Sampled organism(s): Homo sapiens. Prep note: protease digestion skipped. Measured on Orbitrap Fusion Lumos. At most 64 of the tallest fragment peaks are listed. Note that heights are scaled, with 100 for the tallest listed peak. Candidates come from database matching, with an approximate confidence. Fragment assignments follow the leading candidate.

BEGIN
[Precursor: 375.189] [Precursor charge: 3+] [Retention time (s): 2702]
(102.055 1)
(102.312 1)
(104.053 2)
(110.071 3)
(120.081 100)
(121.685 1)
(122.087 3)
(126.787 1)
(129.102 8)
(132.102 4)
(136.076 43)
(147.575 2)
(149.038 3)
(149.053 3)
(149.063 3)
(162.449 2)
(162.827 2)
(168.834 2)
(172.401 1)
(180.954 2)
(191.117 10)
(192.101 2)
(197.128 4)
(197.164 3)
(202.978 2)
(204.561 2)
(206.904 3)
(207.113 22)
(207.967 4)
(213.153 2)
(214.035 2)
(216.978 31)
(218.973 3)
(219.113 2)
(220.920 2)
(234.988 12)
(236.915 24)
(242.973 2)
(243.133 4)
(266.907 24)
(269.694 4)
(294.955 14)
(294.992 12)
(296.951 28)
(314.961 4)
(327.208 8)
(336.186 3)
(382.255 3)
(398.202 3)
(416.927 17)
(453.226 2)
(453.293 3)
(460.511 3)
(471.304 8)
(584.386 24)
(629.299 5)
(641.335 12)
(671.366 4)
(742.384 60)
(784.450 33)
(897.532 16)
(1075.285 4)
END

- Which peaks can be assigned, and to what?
  120.081 imm F, 742.384 y6, 136.076 imm Y, 641.335 y5, 191.117 a2, 132.102 y1, 243.133 y2-H2O, 110.071 imm H, 398.202 y3, 219.113 b2, 453.226 y7++, 102.055 imm E

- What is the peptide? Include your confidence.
  FAYTSRHEI
Match confidence: 0.99
Also possible: none close